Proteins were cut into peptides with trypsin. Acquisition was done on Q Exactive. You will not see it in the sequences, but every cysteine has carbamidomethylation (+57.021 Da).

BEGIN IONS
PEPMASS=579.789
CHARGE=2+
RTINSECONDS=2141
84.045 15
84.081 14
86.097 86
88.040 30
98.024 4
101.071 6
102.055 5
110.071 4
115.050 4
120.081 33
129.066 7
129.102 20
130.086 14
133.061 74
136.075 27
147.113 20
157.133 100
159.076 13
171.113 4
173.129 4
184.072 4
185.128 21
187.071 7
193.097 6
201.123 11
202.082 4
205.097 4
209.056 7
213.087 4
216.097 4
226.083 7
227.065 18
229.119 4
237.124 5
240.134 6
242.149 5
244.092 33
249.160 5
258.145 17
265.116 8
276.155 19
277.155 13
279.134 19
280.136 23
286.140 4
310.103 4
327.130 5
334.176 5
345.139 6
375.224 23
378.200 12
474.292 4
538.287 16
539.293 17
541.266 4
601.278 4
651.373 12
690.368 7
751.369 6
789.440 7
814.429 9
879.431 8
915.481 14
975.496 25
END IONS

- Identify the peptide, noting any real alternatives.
  DQTYLYVEK
ID confidence: near certain, 99%

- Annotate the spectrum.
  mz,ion
147.113,y1
276.155,y2
375.224,y3
538.287,y4
651.373,y5
814.429,y6
915.481,y7
244.092,b2
345.139,b3
129.102,y1-H2O
130.086,y1-NH3
258.145,y2-H2O
226.083,b2-H2O
227.065,b2-NH3
327.130,b3-H2O
88.040,a1
216.097,a2
378.200,TYL internal
541.266,TYLY internal
84.045,imm. E-H2O
84.081,imm. K-NH3
86.097,imm. L/I
101.071,imm. Q
102.055,imm. E
136.075,imm. Y
Another precursor seems to contribute: AIGEVTDVVEK/2 at m/z 580.31, with b2 185.128, b3 242.149, y4 474.292, y6 690.368, y7 789.440, y9 975.496